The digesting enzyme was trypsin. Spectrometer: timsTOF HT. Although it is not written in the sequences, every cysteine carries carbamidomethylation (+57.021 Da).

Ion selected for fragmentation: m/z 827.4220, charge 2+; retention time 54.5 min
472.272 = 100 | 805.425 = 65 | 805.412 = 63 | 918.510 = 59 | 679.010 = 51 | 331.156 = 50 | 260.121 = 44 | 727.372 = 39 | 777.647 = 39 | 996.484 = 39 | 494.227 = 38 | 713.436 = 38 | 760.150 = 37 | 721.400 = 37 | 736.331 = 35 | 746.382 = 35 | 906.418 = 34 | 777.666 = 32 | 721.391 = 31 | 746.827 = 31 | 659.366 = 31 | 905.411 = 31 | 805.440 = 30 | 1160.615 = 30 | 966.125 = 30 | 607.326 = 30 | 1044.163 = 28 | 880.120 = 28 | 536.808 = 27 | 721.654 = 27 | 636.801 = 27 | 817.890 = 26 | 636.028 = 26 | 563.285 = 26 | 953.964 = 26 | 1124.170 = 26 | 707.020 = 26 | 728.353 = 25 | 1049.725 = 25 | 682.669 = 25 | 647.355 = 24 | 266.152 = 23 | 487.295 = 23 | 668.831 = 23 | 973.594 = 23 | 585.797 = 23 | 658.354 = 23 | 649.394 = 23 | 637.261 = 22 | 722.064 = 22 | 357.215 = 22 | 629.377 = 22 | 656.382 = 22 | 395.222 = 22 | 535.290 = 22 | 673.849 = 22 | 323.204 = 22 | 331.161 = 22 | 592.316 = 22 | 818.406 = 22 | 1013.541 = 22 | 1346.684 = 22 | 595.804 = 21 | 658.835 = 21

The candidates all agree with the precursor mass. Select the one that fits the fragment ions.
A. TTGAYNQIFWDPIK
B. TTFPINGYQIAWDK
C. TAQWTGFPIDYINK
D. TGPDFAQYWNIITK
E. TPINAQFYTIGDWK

It is A, TTGAYNQIFWDPIK. Totals of matched b and y ions: 10 for A, 0 for B, 0 for C, 0 for D and 1 for E.

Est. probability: 99%
Interpreted peaks: 260.12 b3; 331.16 b4; 472.27 y4; 494.23 b5; 658.35 y5; 736.33 b7; 805.43 y6; 818.41 parent-H2O++; 918.51 y7; 996.48 b9; 1160.62 y9